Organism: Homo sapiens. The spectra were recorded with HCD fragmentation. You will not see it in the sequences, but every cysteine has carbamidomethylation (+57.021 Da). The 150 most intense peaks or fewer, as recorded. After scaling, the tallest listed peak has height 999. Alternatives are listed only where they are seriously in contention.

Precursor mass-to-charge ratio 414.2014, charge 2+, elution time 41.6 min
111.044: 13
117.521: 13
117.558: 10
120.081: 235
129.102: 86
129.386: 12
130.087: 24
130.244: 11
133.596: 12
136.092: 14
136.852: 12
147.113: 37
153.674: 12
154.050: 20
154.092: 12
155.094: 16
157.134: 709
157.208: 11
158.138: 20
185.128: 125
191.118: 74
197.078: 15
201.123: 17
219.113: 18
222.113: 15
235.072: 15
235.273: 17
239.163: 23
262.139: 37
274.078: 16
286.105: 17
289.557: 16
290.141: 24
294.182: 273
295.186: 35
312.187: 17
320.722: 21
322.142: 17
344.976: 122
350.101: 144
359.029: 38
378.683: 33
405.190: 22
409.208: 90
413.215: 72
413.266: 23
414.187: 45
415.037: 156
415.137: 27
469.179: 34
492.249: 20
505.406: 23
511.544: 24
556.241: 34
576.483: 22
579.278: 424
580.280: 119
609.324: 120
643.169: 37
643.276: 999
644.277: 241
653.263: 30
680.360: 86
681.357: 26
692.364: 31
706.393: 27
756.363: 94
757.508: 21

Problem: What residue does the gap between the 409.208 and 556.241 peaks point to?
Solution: Peak-to-peak difference 147.033; matches methionine (M) with oxidation, residue mass 147.035.

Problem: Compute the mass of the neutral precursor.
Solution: 826.388 Da, found by subtracting 1.00728 from the m/z and multiplying the difference by 2.

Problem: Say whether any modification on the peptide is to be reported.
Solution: Reportable modification: yes; oxidation on M4.

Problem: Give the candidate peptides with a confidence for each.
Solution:
1. ALSM(ox)DFK (almost certain)

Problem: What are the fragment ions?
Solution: 120.081 -> immonium F, 129.102 -> y1-H2O, 130.087 -> y1-NH3, 147.113 -> y1, 157.134 -> a2, 158.138 -> a2 iso1, 185.128 -> b2, 201.123 -> LS internal, 290.141 -> y5-CH4SO^2, 294.182 -> y2, 295.186 -> y2 iso1, 322.142 -> y5^2, 350.101 -> SM(ox)D internal, 378.683 -> y6^2, 409.208 -> y3, 492.249 -> y4-CH4SO, 556.241 -> y4, 579.278 -> y5-CH4SO, 580.280 -> y5-CH4SO iso1, 643.276 -> y5, 644.277 -> y5 iso1, 692.364 -> y6-CH4SO, 756.363 -> y6

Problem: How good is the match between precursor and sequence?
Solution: Taking 414.2020 as the calculated m/z, the error equals -1.5 ppm.

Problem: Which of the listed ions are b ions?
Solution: b2.

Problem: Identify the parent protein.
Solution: Transmembrane ascorbate-dependent reductase CYB561 (CYB561, P49447), residues 234 to 240.

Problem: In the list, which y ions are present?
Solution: y1, y2, y3, y4, y5 and y6.